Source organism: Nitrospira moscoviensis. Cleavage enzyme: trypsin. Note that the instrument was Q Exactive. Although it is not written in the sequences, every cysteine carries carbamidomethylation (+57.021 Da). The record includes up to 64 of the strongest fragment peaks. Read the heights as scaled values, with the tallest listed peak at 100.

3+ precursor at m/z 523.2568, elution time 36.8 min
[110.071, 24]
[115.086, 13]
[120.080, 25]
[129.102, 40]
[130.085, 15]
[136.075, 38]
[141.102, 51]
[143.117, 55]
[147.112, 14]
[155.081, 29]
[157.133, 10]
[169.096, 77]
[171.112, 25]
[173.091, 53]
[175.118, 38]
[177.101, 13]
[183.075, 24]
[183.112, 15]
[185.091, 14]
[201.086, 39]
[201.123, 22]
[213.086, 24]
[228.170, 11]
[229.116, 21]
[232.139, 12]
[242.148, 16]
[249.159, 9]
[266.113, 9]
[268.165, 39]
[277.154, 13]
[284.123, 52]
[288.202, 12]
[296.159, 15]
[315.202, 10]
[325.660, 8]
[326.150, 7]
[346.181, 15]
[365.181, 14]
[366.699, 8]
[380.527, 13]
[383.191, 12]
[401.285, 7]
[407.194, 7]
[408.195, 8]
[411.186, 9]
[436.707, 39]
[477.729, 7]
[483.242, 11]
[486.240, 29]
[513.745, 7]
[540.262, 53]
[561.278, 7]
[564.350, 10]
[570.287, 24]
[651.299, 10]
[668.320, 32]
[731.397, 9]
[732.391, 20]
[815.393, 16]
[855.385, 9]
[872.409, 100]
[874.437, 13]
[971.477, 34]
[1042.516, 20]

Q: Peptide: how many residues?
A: The peptide is 15 residues long.

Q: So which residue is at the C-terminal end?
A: Arginine, i.e. R.

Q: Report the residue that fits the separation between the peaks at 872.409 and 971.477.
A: The distance between the peaks is 99.068, which fits the residue mass of valine (V), 99.068.

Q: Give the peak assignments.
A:
175.118: y1
232.139: y2
346.181: y3
483.242: y4
540.262: y5
668.320: y6
815.393: y7
408.195: y7++
872.409: y8
436.707: y8++
971.477: y9
486.240: y9++
1042.516: y10
570.287: y11++
201.086: b2
651.299: y6-NH3
326.150: y6-NH3++
855.385: y8-NH3
477.729: y9-NH3++
183.075: b2-H2O
296.159: b3-H2O
411.186: b4-H2O
173.091: a2
141.102: int PA-CO
143.117: int AV-CO
169.096: int PA
171.112: int AV
185.091: int DP-CO
201.123: int ID-CO
213.086: int DP
229.116: int ID
268.165: int PAV
284.123: int DPA
383.191: int DPAV
110.071: Imm-H
120.080: Imm-F

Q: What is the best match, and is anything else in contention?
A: EAIDPAVGFQGHNGR
Probability correct: 99%
Not ruled out: none in contention